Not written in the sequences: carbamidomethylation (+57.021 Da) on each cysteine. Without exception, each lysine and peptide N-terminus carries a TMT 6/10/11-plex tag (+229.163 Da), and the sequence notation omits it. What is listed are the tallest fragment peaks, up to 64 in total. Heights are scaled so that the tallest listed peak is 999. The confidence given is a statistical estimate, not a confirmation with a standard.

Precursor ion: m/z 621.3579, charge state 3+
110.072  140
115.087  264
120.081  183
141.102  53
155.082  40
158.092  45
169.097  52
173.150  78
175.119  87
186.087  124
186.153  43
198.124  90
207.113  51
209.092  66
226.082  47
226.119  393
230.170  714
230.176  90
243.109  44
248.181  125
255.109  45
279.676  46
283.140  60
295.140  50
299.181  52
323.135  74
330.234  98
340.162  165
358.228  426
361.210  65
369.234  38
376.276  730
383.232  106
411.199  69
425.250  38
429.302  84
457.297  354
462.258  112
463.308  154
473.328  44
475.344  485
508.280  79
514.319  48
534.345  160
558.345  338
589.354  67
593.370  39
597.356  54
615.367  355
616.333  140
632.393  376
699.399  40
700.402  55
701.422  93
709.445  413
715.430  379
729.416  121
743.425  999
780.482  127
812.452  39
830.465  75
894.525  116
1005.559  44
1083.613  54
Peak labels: {"b5": 743.425, "y1": 376.276, "whole tag": 230.170, "y2": 475.344, "b1": 358.228, "y4": 709.445, "internal-QP": 226.119, "a5": 715.430, "b4": 615.367, "b2": 457.297, "b3": 558.345, "imm F": 120.081, "internal-PQN": 340.162, "y5": 780.482, "internal-GQ": 186.087, "y6": 894.525, "a1": 330.234, "internal-QP-CO": 198.124, "a2": 429.302, "internal-GQPQ": 411.199, "internal-GQP": 283.140, "b4-H2O": 597.356, "internal-GQ-CO": 158.092, "internal-QN": 243.109, "y7-NH3": 1005.559}
Possible peptides:
1) QVTGQPQNASFVK - high
Chemical formula: C77[13C]8H138N20[15N]2O24; Mass error: +3.0 ppm; Explained intensity: 67%; Cleavages seen: 10 of 12; Organism: Homo sapiens; Measured neutral mass: 1861.052 Da; Residues the ladder does not order: P6-Q7, S10-F11

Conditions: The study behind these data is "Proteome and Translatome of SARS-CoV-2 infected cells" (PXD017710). The material is from Homo sapiens. The sample: run type: fraction series; material: cells; fraction: 6. Proteins were subjected to digestion with trypsin. Fragmentation was carried out by HCD, with Q Exactive HF as the instrument.